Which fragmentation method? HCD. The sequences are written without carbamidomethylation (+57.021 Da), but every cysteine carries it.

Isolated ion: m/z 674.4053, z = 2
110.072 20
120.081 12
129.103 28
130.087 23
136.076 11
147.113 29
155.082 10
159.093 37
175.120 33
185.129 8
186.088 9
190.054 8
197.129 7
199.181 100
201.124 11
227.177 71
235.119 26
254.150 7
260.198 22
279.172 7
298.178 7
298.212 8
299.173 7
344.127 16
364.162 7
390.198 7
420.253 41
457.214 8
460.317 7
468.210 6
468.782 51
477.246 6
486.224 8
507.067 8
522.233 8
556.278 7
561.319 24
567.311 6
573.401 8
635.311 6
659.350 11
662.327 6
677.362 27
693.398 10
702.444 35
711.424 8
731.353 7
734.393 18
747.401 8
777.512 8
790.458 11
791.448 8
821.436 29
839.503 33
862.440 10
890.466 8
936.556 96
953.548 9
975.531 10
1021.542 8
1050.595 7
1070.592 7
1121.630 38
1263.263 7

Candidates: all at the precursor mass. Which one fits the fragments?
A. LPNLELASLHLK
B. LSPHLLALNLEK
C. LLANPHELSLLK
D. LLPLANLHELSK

LLANPHELSLLK (C). Series b and y, matched ions: 3 for A, 3 for B, 15 for C and 4 for D.

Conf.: 99%
Peak annotations: 147.113 = y1, 260.198 = y2, 460.317 = y4, 573.401 = y5, 702.444 = y6, 839.503 = y7, 420.253 = y7 2+, 936.556 = y8, 468.782 = y8 2+, 1050.595 = y9, 1121.630 = y10, 561.319 = y10 2+, 227.177 = b2, 298.212 = b3, 975.531 = b9, 129.103 = y1-H2O, 130.087 = y1-NH3, 1070.592 = b10-H2O, 199.181 = a2, 185.129 = internal-LA, 186.088 = internal-AN, 201.124 = internal-LS, 235.119 = internal-PH, 299.173 = internal-LAN, 364.162 = internal-PHE, 477.246 = internal-PHEL, 677.362 = internal-PHELSL, 110.072 = immonium H